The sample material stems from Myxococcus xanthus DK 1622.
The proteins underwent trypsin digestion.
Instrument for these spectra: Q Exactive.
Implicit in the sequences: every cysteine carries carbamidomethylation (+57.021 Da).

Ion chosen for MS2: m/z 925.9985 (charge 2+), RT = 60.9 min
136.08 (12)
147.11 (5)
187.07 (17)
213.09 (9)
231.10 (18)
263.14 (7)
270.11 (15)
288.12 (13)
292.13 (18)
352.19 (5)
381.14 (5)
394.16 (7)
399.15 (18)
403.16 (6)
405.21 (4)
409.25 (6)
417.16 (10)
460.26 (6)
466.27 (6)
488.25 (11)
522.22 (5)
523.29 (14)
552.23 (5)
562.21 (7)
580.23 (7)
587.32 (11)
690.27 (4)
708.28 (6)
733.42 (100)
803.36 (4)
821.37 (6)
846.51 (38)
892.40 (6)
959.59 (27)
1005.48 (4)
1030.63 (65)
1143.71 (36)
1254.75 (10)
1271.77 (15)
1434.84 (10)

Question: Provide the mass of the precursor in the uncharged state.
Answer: The neutral mass is 1849.982 Da, from (m/z − 1.00728) × 2.

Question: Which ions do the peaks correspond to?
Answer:
  147.11 y1 +K
  409.25 y3 +YV
  466.27 y4 +G
  523.29 y5 +G
  733.42 y7 +PL
  846.51 y8 +L
  959.59 y9 +L
  1030.63 y10 +A
  1143.71 y11 +I
  1271.77 y12 +Q
  1434.84 y13 +Y
  187.07 b2 +GE
  288.12 b3 +T
  417.16 b4 +E
  580.23 b5 +Y
  708.28 b6 +Q
  821.37 b7 +I
  892.40 b8 +A
  1005.48 b9 +L
  1254.75 y12-NH3
  270.11 b3-H2O
  399.15 b4-H2O
  562.21 b5-H2O
  690.27 b6-H2O
  803.36 b7-H2O
  552.23 a5
  213.09 int. ET-H2O
  231.10 int. ET
  263.14 int. YV
  292.13 int. YQ
  394.16 int. TEY
  405.21 int. YQI
  488.25 int. PLGGY
  587.32 int. PLGGYV
  136.08 imm Y

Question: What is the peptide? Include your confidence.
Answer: {"GETEYQIALLPLGGYVK": "99%"}

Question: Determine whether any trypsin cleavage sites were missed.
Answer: No, none.